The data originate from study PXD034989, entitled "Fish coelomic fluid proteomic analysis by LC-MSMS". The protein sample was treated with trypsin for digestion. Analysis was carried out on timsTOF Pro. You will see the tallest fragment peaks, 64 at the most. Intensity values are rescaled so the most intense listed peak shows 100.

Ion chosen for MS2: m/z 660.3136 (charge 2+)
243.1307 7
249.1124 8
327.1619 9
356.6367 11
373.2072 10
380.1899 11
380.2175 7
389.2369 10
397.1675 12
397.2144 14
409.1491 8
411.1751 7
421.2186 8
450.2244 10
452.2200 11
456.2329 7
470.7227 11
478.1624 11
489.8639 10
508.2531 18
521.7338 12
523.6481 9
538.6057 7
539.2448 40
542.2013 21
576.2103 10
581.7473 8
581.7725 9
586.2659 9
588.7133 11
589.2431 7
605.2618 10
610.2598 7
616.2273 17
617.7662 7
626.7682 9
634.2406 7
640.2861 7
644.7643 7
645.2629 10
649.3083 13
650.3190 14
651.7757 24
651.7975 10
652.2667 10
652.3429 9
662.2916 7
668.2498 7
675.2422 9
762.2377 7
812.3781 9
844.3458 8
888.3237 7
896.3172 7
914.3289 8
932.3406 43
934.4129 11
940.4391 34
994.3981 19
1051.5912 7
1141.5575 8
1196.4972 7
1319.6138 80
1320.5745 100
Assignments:
450.2244,y4
649.3083,y6 +QA
812.3781,y7 +Y
940.4391,y8 +Q
470.7227,y8++
539.2448,y9++ +H
243.1307,b2 +LE
380.1899,b3 +H
508.2531,b4 +Q
327.1619,b5-H2O++
651.7975,precursor-NH3++
1319.6138,precursor
Top hit: LEHQYQASESK
Probability correct: 0.99
PTMs: none; Formula: C56H86N16O21; Calculated mass: 1318.6153 Da; Error: -2.0 ppm; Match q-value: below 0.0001; Residues whose order the peaks leave open: L1-E2, Q6-A7, S8-K11